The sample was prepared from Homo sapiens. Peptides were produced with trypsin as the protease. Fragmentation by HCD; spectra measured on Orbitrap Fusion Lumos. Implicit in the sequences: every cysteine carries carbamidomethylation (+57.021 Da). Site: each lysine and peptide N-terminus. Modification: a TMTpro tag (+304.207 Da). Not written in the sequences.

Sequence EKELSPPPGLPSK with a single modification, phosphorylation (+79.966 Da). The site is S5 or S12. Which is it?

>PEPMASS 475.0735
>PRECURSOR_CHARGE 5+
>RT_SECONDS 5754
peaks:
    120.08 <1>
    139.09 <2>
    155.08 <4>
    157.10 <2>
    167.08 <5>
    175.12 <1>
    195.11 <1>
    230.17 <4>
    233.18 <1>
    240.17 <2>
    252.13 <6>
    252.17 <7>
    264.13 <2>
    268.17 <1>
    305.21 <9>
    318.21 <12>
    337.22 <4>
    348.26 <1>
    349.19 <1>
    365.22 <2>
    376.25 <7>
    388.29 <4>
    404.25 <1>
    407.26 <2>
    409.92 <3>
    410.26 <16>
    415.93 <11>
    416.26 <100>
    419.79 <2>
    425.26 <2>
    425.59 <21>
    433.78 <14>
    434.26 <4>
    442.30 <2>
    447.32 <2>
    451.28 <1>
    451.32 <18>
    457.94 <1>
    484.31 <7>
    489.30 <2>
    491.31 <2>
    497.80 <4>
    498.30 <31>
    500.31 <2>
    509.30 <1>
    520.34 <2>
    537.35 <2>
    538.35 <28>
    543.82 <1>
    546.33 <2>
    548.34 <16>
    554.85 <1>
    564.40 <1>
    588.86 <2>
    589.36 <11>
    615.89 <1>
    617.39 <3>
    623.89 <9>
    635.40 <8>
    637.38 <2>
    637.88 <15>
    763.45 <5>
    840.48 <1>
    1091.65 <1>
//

So it is S5: EKELS[Phospho]PPPGLPSK. The ions y3++ at 318.21, y2+ at 538.35 and y3+ at 635.40 fit S5 and not S12.

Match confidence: 0.99
Interpreted peaks:
b3++: 498.30
y2+: 538.35
y1+: 451.32
b6-H3PO4++: 637.88
b2++: 433.78
y3++: 318.21
b5-H3PO4++: 589.36
intact tag: 305.21
y3+: 635.40
internal-PPG: 252.13
b9-H3PO4++: 763.45
b1+: 434.26
y3-H2O+: 617.39
y7-H2O++: 491.31
b3-H2O++: 489.30
y2-H2O+: 520.34
internal-PPGL: 365.22
b4-NH3++: 546.33
y7++: 500.31
internal-PGL: 268.17
b4++: 554.85
internal-PPPG: 349.19